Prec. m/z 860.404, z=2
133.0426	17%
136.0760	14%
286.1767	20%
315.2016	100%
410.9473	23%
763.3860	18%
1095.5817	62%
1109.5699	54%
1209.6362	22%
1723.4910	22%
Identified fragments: 315.2016 [y3 +PAK]; 763.3860 [y7]; 1109.5699 [y10 +AFQ]; 133.0426 [imm. C(cam)]; 136.0760 [imm. Y]
Leading candidate: LSC[+57.0215]SYAFQFSDVPAK
Est. probability: 0.60
Competing matches: something else [0.40]

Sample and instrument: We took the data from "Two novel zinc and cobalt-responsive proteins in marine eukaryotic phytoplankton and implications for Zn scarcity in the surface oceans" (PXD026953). Recorded for this sample: organism: Thalassiosira pseudonana; strain: CCMP1335; material: whole cells; treatment: zinc added (no cobalt); time: log phase; medium: EDTA-buffered trace metal seawater medium. Protein digestion was performed with trypsin. Measurements were performed with Q Exactive as the instrument.